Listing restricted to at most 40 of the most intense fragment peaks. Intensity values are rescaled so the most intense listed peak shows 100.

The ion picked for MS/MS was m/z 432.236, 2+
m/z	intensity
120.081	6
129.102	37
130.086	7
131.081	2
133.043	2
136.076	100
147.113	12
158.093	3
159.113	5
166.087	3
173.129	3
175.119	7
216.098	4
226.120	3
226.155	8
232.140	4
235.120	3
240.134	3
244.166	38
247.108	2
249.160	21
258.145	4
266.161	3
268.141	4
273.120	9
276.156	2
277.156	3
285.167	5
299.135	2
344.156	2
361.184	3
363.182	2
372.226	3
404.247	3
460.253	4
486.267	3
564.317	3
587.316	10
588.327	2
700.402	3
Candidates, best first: {"YLTNGAPK": "99%"}
Mods: none
Formula: C39H62N10O12
Measured neutral mass: 862.457 Da
Residues the ladder does not order: G5-A6
Peak assignments: 129.102: y1-H2O, 130.086: y1-NH3, 136.076: imm(Y), 147.113: y1, 216.098: int TN, 226.120: int GAP, 226.155: y2-H2O, 244.166: y2, 249.160: a2, 273.120: int TNG, 277.156: b2, 344.156: int TNGA, 372.226: y4, 486.267: y5, 587.316: y6, 700.402: y7

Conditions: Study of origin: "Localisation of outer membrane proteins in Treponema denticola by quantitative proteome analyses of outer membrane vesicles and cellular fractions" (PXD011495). The material is from Treponema denticola ATCC 35405. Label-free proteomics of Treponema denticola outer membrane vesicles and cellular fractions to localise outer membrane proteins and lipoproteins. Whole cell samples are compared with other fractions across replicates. Sample conditions: strain: ATCC 35405. Digestion protease: trypsin. Setup: Q Exactive, HCD.